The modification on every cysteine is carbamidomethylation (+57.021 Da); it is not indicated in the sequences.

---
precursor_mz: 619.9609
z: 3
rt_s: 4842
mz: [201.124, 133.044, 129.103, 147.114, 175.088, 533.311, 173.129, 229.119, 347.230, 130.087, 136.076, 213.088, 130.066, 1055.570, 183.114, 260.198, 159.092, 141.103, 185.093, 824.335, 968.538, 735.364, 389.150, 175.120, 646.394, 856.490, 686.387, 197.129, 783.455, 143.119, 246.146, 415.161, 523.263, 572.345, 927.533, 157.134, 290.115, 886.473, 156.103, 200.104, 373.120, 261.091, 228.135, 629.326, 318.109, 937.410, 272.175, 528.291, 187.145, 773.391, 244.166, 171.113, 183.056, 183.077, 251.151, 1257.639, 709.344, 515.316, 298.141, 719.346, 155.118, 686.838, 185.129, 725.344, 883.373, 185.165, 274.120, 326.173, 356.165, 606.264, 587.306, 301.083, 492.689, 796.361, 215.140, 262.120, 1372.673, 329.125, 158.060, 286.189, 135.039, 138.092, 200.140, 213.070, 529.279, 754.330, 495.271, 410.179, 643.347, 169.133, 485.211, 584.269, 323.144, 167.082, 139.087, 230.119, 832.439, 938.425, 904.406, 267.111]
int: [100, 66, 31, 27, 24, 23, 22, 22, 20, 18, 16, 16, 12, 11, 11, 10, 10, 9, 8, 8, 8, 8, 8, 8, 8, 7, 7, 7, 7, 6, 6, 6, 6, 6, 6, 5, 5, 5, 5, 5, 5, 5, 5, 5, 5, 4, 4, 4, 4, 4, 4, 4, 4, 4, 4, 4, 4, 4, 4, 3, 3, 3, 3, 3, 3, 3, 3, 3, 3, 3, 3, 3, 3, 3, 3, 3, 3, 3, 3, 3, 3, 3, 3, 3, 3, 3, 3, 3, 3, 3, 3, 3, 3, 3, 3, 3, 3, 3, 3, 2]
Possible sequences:
1. DLCPDW[Oxidation]SGQHIWSLK [90%]
Modified residues: oxidation on W6 | Molecular formula: C83H120N22O25S | Theoretical neutral mass: 1856.8516 Da | Share of listed intensity explained: 51% | Backbone bonds with an ion: 12 of 14 | Measured neutral mass: 1856.861 Da
Identified fragments:
201.124 a(2)
133.044 C(cam) immonium
129.103 y(1)-18
147.114 y(1)
533.311 y(4)
229.119 b(2)
347.230 y(3)
130.087 y(1)-17
1055.570 y(9)
260.198 y(2)
159.092 W immonium
968.538 y(8)
735.364 y(12)^2
389.150 b(3)
646.394 y(5)
783.455 y(6)
415.161 int(PDW[Oxidation])
373.120 int(CPD)
629.326 y(10)^2
528.291 y(9)^2
1257.639 y(10)
686.838 y(11)^2
1372.673 y(11)
410.179 int(SGQH)

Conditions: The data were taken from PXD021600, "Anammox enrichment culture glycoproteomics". The study's record names Candidatus Kuenenia stuttgartensis and Candidatus Brocadia sapporoensis. Recorded for this sample: material: enrichment culture biomass. enzyme=trypsin. Mass spectrometer Q Exactive, fragmentation HCD.